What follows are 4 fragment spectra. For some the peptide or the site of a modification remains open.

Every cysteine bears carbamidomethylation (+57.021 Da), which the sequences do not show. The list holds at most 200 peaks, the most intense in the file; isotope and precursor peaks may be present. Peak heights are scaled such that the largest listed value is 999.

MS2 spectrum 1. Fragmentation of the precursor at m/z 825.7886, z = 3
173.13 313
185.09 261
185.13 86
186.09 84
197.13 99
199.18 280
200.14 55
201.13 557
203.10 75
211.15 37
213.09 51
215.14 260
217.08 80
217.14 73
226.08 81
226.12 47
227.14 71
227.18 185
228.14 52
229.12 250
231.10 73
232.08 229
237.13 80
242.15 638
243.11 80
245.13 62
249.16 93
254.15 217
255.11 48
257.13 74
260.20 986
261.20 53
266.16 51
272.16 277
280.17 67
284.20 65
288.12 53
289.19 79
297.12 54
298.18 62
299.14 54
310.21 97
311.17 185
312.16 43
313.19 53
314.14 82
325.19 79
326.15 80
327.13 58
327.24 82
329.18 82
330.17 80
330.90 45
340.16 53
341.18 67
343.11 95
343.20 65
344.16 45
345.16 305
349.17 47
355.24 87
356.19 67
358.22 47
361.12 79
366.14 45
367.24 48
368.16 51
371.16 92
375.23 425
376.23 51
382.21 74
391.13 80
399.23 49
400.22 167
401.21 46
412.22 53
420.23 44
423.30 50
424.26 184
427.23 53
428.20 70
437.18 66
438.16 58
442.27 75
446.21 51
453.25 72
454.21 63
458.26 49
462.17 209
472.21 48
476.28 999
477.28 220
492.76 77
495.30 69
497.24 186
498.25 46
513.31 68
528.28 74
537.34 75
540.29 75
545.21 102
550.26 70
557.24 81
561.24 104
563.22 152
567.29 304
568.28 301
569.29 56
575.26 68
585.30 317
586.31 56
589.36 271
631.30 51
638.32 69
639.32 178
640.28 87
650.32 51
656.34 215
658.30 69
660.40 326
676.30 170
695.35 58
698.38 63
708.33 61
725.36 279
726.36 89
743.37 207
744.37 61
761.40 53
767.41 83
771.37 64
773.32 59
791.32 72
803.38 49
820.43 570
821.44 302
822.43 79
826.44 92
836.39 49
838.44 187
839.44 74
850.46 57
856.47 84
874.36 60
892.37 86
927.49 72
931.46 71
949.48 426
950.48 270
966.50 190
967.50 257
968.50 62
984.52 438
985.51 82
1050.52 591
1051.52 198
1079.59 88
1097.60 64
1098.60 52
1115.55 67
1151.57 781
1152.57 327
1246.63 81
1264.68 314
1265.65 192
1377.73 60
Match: SALQNAASIAGLLLTTECAITDIK picked at isotope +1, very high, 99%
Explained intensity: 75%
Backbone bonds with an ion: 19 of 23
Fragment annotation:
  476.28 y4
  260.20 y2
  1151.57 y10
  242.15 internal LQ
  1050.52 y9
  820.43 y7
  201.13 internal SI
  984.52 b11
  949.48 y8
  375.23 y3
  1152.57 y10 iso1
  660.40 y6
  585.30 b6
  1264.68 y11
  173.13 internal SI-CO
  345.16 internal CAI
  567.29 b6-H2O
  821.44 y7 iso1
  568.28 b6-NH3
  199.18 internal LL-CO
  725.36 b8-H2O
  272.16 b3
  589.36 y5
  950.48 y8 iso1
  185.09 internal TT-H2O
  215.14 internal LT
  967.50 b11-NH3
  229.12 internal DI
  232.08 internal CA
  477.28 y4 iso1
  254.15 b3-H2O
  656.34 b7
  462.17 internal TECA
  743.37 b8
  1051.52 y9 iso1
  966.50 b11-H2O
  838.44 b9-H2O
  497.24 b5-NH3
  227.18 internal LL
  639.32 b7-NH3
  400.22 b4
  197.13 internal LT-H2O
  343.11 internal ECA-H2O
  726.36 b8-H2O iso1
  1079.59 b12-H2O
  355.24 internal IAGL
  185.13 internal AL
  856.47 b9
  186.09 internal NA
  329.18 internal SIAG
  985.51 b11 iso1
  314.14 internal QNA
  1246.63 y11-H2O
  391.13 internal TEC
  330.17 internal ITD
  243.11 internal QN
  217.08 internal TD
  361.12 internal ECA
  822.43 y7 iso2
  203.10 internal TT
  257.13 internal NAA
  839.44 b9-H2O iso1
  382.21 b4-H2O
  231.10 internal TE
  927.49 b10
  931.46 y8-H2O
  638.32 b7-H2O
  356.19 internal LQN
  284.20 internal GLL
  343.20 internal AASI
  1097.60 b12
  968.50 b11-NH3 iso1
  744.37 b8 iso1
  1377.73 y12
  586.31 b6 iso1
  569.29 b6-NH3 iso1
  261.20 y2 iso1
  313.19 internal ALQ
  427.23 internal ALQN
  1098.60 b12 iso1
  446.21 internal CAIT
  213.09 internal TE-H2O
  376.23 y3 iso1
  458.26 y4-H2O
  401.21 internal AITD
  344.16 internal NAAS
  312.16 internal ITD-H2O

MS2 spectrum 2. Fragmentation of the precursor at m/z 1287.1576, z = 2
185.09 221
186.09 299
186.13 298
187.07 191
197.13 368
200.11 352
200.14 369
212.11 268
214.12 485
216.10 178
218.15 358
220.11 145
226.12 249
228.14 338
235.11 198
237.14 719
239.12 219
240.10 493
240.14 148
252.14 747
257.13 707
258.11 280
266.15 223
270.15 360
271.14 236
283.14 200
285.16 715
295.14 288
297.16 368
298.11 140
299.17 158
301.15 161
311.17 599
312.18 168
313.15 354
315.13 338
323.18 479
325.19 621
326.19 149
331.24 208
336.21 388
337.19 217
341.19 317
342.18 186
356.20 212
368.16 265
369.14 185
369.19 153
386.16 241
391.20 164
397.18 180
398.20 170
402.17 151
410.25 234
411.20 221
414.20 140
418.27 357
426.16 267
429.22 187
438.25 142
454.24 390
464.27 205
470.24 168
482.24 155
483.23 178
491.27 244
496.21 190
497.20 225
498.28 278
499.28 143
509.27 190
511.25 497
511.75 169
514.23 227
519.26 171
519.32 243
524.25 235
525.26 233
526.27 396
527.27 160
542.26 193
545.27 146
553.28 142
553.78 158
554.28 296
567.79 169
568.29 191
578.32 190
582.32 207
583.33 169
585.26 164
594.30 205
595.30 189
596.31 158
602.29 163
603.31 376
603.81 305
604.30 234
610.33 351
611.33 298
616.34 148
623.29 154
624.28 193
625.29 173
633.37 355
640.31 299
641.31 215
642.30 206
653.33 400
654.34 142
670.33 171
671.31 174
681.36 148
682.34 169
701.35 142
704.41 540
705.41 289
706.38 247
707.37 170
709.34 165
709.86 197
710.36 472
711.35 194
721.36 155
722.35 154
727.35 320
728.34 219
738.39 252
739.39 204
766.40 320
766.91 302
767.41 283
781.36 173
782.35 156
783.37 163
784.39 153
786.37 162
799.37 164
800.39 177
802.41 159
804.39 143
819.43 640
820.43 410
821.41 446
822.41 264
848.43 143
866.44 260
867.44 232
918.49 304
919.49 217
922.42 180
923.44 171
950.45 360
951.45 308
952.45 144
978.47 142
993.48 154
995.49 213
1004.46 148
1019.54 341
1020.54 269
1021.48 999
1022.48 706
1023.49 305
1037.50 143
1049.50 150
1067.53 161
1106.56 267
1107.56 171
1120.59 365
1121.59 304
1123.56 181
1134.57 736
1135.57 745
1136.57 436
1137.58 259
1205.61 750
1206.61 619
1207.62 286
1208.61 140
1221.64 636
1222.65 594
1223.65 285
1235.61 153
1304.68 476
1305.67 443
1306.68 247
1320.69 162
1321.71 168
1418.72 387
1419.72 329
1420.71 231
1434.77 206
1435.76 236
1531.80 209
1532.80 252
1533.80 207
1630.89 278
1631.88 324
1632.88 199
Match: unidentified

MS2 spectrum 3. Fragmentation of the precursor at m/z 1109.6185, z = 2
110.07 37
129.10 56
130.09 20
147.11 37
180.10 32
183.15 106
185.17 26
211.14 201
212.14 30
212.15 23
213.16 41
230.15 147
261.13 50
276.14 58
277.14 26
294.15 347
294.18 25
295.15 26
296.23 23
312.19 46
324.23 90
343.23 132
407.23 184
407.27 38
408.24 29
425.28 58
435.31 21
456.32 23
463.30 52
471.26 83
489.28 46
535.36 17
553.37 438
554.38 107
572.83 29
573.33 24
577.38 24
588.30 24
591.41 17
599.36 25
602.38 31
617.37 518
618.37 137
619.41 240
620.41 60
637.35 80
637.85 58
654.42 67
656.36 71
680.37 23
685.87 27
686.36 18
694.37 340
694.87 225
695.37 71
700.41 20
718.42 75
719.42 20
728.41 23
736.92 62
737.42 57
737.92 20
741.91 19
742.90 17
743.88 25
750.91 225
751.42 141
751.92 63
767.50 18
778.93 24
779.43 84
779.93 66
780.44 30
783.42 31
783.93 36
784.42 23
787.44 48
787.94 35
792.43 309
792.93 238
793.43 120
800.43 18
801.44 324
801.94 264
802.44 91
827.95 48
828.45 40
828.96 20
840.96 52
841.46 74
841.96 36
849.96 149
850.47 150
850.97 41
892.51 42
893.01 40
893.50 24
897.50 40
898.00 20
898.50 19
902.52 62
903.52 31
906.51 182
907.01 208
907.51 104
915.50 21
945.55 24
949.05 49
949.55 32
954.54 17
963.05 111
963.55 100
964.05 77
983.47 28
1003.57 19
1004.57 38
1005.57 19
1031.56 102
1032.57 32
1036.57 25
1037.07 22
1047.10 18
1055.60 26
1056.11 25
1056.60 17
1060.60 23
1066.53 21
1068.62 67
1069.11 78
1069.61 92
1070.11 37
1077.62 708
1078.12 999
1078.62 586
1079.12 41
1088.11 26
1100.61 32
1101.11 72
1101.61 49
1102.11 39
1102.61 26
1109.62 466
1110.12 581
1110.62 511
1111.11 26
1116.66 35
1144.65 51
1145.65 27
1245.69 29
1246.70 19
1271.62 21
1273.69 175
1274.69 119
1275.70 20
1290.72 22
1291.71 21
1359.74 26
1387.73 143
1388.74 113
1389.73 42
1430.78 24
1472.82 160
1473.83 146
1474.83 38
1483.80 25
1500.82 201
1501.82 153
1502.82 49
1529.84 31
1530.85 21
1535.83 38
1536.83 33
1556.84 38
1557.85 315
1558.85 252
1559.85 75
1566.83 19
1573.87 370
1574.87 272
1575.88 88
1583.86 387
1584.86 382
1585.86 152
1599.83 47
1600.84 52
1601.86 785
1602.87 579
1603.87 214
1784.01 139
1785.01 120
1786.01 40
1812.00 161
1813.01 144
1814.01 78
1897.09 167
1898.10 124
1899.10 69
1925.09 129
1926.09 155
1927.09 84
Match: VLLHRPGEELENLTPLIM[Oxidation]K, very high, 99%
Explained intensity: 87%
Backbone bonds with an ion: 14 of 18
Fragment annotation:
  1078.12 precursor-CH4SO(2+) iso1
  1601.86 b14
  1077.62 precursor-CH4SO(2+)
  1078.62 precursor-CH4SO(2+) iso2
  1110.12 precursor(2+) iso1
  1602.87 b14 iso1
  617.37 y5
  1110.62 precursor(2+) iso2
  1109.62 precursor(2+)
  553.37 y5-CH4SO
  1583.86 b14-H2O
  1584.86 b14-H2O iso1
  1573.87 a14
  294.15 y2
  694.37 b12(2+)
  801.44 b14(2+)
  792.43 b14-H2O(2+)
  1574.87 a14 iso1
  801.94 b14(2+) iso1
  619.41 b5
  792.93 b14-H2O(2+) iso1
  694.87 b12(2+) iso1
  750.91 b13(2+)
  1603.87 b14 iso2
  907.01 b16(2+) iso1
  1500.82 b13
  211.14 internal PL
  407.23 y3
  906.51 b16(2+)
  1273.69 b11
  1897.09 a17
  1812.00 b16
  1472.82 a13
  1926.09 b17 iso1
  1501.82 b13 iso1
  1585.86 b14-H2O iso2
  850.47 b15(2+) iso1
  849.96 b15(2+)
  230.15 y2-CH4SO
  1473.83 a13 iso1
  1813.01 b16 iso1
  1387.73 b12
  751.42 b13(2+) iso1
  1784.01 a16
  618.37 y5 iso1
  343.23 y3-CH4SO
  1925.09 b17
  1898.10 a17 iso1
  793.43 b14-H2O(2+) iso2
  1785.01 a16 iso1
  1274.69 b11 iso1
  1388.74 b12 iso1
  963.05 b17(2+)
  554.38 y5-CH4SO iso1
  183.15 internal PL-CO
  907.51 b16(2+) iso2
  1031.56 b9
  963.55 b17(2+) iso1
  802.44 b14(2+) iso2
  324.23 internal PLI
  1575.88 a14 iso2
  1927.09 b17 iso2
  471.26 internal PLIM[Oxidation]
  637.35 b11(2+)
  1814.01 b16 iso2
  964.05 b17(2+) iso2
  718.42 y6
  841.46 b15-NH3(2+)
  1101.11 precursor-NH3(2+)
  695.37 b12(2+) iso2
  1899.10 a17 iso2
  654.42 y6-CH4SO
  751.92 b13(2+) iso2
  902.52 b8
  620.41 b5 iso1
  276.14 y2-H2O
  637.85 b11(2+) iso1
  425.28 internal LTPL
  129.10 y1-H2O
  840.96 b15-H2O(2+)
  1600.84 y14 iso1
  463.30 b4
  1144.65 b10
  261.13 internal IM[Oxidation]
  1502.82 b13 iso2
  1101.61 precursor-NH3(2+) iso1
  1599.83 y14
  312.19 internal LTP
  1389.73 b12 iso2
  850.97 b15(2+) iso2
  1079.12 precursor-CH4SO(2+) iso3
  213.16 b2
  1786.01 a16 iso2
  897.50 b16-H2O(2+)
  1102.11 precursor-NH3(2+) iso2
  1535.83 y14-CH4SO
  1474.83 a13 iso2
  147.11 y1
  110.07 Imm-H
  841.96 b15-NH3(2+) iso1
  1116.66 a10
  1536.83 y14-CH4SO iso1
  1100.61 precursor-H2O(2+)
  1032.57 b9 iso1
  602.38 b5-NH3
  903.52 b8 iso1
  1245.69 a11
  572.83 b10(2+)
  408.24 y3 iso1
  1145.65 b10 iso1
  185.17 a2
  1102.61 precursor-NH3(2+) iso3
  277.14 y2-H2O iso1
  295.15 y2 iso1
  1111.11 precursor(2+) iso3
  1359.74 a12
  1036.57 b18(2+)
  1483.80 b13-NH3
  294.18 internal LTP-H2O
  573.33 b10(2+) iso1
  945.55 y8
  212.15 internal PL iso1
  456.32 y4-CH4SO
  1037.07 b18(2+) iso1
  435.31 a4
  130.09 y1-NH3
  719.42 y6 iso1
  898.00 b16-H2O(2+) iso1
  1275.70 b11 iso2
  700.41 y6-H2O
  1003.57 a9
  1246.70 a11 iso1
  898.50 b16-H2O(2+) iso2
  741.91 b13-H2O(2+)
  767.50 y7-CH4SO
  591.41 a5
  954.54 b17-NH3(2+)

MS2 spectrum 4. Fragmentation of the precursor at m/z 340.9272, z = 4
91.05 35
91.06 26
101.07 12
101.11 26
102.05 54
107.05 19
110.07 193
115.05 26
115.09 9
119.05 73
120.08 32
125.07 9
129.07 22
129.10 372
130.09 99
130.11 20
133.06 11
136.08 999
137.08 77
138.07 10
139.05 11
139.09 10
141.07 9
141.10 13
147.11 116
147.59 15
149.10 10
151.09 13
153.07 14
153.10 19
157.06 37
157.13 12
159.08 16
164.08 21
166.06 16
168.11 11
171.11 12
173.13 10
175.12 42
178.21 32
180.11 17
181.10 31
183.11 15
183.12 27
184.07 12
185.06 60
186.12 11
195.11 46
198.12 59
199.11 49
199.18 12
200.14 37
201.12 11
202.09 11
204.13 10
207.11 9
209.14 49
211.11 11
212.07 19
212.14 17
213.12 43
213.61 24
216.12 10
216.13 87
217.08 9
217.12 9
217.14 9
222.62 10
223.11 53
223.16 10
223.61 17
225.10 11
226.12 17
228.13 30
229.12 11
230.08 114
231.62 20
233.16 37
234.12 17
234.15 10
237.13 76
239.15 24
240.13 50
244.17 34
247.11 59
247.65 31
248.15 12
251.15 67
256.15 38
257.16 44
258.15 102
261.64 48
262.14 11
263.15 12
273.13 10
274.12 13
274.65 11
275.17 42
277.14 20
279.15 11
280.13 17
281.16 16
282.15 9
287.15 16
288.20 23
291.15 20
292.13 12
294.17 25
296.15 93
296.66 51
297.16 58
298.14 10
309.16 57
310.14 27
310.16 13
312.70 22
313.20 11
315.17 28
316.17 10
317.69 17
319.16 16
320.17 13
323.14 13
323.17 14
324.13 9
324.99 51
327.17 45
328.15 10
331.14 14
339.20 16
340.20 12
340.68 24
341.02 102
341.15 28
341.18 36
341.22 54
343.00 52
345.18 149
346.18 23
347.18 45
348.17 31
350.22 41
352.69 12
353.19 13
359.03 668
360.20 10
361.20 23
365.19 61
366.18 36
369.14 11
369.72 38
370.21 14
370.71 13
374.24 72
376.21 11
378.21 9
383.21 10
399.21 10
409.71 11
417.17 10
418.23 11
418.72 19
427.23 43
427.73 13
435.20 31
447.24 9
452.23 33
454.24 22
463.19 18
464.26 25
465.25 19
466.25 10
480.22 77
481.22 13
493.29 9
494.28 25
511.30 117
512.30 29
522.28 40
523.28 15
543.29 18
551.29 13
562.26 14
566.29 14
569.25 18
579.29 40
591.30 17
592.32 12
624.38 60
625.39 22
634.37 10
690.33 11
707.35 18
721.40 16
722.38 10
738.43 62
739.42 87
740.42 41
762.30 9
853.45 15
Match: KSEYN[Deamidated]NLHVQK, moderate, 75%; else KSEYNN[Deamidated]LHVQK, very low, 25%
Too few site-determining ions to place the modification firmly.
Fragment annotation (first sequence):
  136.08 Imm-Y
  129.10 y1-H2O
  110.07 Imm-H
  345.18 b3
  511.30 y4
  147.11 y1
  230.08 internal N[Deamidated]N
  258.15 y2-NH3
  130.09 y1-NH3
  216.13 b2
  137.08 Imm-Y iso1
  480.22 internal N[Deamidated]NLH
  237.13 internal HV
  374.24 y3
  251.15 internal LH
  738.43 y6
  365.19 internal NLH
  624.38 y5
  198.12 b2-H2O
  102.05 Imm-E
  199.11 b2-NH3
  209.14 internal HV-CO
  327.17 b3-H2O
  257.16 y2-H2O
  427.23 y7(2+)
  275.17 y2
  350.22 internal LHV
  369.72 y6(2+)
  256.15 y4(2+)
  200.14 internal NL-CO
  228.13 internal NL
  512.30 y4 iso1
  101.11 a1
  464.26 internal NLHV
  361.20 y6-NH3(2+)
  346.18 b3 iso1
  312.70 y5(2+)
  625.39 y5 iso1
  130.11 y1-H2O iso1
  418.72 y7-NH3(2+)
  287.15 y9(4+)
  721.40 y6-NH3
  853.45 y7
  370.21 y6(2+) iso1
  481.22 internal N[Deamidated]NLH iso1
  427.73 y7(2+) iso1
  370.71 y6(2+) iso2
  101.07 Imm-Q
  313.20 y5(2+) iso1
  202.09 internal N[Deamidated]N-CO
  223.16 internal LH-CO
  328.15 b3-NH3
  217.14 b2 iso1
  217.08 internal SE
  493.29 y4-H2O

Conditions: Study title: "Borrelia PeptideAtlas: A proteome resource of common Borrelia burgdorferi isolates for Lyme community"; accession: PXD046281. The biological material was derived from Borreliella burgdorferi. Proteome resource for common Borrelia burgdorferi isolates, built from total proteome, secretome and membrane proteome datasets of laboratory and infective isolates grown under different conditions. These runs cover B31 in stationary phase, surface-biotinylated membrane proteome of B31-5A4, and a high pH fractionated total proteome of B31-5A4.